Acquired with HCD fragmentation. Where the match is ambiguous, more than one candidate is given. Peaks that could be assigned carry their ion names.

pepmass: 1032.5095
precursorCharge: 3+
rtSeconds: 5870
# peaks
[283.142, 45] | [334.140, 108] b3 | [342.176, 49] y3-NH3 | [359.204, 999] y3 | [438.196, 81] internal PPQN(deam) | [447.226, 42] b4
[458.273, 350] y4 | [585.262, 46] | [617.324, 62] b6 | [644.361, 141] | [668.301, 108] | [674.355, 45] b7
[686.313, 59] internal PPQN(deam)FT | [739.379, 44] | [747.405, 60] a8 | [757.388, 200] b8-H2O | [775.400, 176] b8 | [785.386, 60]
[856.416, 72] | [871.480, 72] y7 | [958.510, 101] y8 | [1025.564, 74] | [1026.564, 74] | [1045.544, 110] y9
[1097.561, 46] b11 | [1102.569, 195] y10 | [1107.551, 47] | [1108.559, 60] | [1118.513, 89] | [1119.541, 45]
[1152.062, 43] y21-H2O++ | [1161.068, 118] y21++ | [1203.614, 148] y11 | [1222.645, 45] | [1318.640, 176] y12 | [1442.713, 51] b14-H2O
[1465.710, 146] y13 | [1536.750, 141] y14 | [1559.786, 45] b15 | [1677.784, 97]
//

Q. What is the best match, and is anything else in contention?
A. {"FGEIGLGTPPQN(deam)FTVAFDTGSSNLWVPSR": "85%", "FGEIGLGTPPQ(deam)NFTVAFDTGSSNLWVPSR": "15%"}
The peaks do not settle the modification site.